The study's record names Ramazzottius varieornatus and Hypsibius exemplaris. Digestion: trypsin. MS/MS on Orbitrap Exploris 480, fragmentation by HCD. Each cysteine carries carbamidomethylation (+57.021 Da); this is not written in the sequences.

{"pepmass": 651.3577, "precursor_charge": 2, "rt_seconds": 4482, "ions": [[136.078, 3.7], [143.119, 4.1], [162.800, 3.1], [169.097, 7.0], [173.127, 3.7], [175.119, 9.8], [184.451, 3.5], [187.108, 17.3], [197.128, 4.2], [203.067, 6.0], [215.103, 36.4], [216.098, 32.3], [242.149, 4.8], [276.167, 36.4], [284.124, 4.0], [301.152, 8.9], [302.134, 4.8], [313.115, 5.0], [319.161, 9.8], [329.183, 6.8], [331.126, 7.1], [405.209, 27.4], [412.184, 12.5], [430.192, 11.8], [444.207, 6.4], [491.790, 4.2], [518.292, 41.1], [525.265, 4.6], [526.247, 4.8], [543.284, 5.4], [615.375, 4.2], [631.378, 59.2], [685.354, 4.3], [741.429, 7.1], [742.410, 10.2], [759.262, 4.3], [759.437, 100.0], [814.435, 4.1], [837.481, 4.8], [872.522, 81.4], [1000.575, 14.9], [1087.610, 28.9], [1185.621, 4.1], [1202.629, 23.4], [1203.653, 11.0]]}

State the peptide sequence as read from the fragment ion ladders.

Precursor (2+) at m/z 651.3577: neutral mass 1300.701 Da.

y series read C-terminus first; origin at water plus a proton (19.018):
y1 175.119: +156.101 = R
y2 276.167: +101.048 = T
y3 405.209: +129.042 = E
y4 518.292: +113.083 = L/I
y5 631.378: +113.086 = L/I
y6 759.437: +128.059 = Q
y7 872.522: +113.085 = L/I
y8 1000.575: +128.053 = Q
y9 1087.610: +87.035 = S
y10 1202.629: +115.019 = D
Difference between MH+ and the last y ion: 99.08 = V

b series | from N-terminus | start H+ (1.007):
b2 215.103: +214.096 = a gap consistent with D + V
b3 302.134: +87.031 = S
b4 430.192: +128.058 = Q
b5 543.284: +113.092 = L/I

The matching sequence is VDSQLQLLETR, which has a calculated mass of 1300.699 Da. Note that the steps do not separate L from I.

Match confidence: high, 99%
Peak annotations: 175.119: y1 | 187.108: a2 | 203.067: internal DS | 215.103: b2 | 216.098: internal SQ | 242.149: internal QL | 276.167: y2 | 284.124: b3-H2O | 302.134: b3 | 313.115: internal DSQ-H2O | 329.183: internal SQL | 331.126: internal DSQ | 405.209: y3 | 412.184: b4-H2O | 430.192: b4 | 444.207: internal DSQL | 491.790: y8-H2O 2+ | 518.292: y4 | 525.265: b5-H2O | 526.247: b5-NH3 | 543.284: b5 | 631.378: y5 | 741.429: y6-H2O | 742.410: y6-NH3 | 759.437: y6 | 872.522: y7 | 1000.575: y8 | 1087.610: y9 | 1185.621: y10-NH3 | 1202.629: y10